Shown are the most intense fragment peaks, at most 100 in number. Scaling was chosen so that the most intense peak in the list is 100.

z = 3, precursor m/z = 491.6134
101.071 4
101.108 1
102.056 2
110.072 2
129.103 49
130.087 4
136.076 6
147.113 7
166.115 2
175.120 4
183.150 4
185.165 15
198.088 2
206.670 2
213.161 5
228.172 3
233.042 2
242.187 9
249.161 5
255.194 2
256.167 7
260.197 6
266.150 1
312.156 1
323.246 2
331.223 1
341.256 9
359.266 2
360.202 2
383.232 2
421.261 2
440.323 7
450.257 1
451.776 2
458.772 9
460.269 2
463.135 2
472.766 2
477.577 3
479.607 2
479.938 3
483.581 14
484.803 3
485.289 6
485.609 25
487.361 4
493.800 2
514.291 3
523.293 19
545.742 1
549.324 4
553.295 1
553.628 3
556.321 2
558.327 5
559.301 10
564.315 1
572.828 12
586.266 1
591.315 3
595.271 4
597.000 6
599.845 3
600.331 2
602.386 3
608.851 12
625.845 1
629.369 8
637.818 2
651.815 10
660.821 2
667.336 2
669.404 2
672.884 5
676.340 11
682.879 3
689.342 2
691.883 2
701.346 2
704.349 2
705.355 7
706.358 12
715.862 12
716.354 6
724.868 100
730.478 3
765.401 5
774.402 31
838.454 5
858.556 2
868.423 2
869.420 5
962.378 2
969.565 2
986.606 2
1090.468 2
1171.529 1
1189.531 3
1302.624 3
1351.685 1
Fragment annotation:
- y1, 175.120
- y2, 331.223
- y2++, 166.115
- y3, 460.269
- y7++, 458.772
- y8++, 523.293
- y9++, 572.828
- y10++, 629.369
- y11++, 672.884
- y7-NH3++, 450.257
- y8-H2O++, 514.291
- y9-NH3++, 564.315
- b2-H2O, 198.088
- b3-NH3, 312.156
- a1, 101.071
- precursor-H2O+++, 485.609
- imm(K), 101.108
- imm(E), 102.056
Hits:
#1 QSLVESLQKERR	99%
Mods: none
Elemental formula: C61H109N21O21
Intensity explained: 17%
Cleavages seen: 8 of 11
From protein: Formate dehydrogenase subunit beta (SAMN02745219_00997, A0A1M6DTW8)
Location: 218-229
Residues the ladder does not order: S6-K9

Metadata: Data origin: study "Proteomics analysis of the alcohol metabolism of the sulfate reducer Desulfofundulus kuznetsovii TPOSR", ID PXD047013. Sample source (organism): Desulfofundulus sp. TPOSR. Sample details: strain: TPOSR (DSM 110707); genome: GCF_011393055.1; material: cells; treatment: lactate (20 mM) as electron donor; time: mid-exponential phase. Enzymatic digestion was performed using trypsin. Acquisition details: instrument Orbitrap Exploris 480, fragmentation HCD.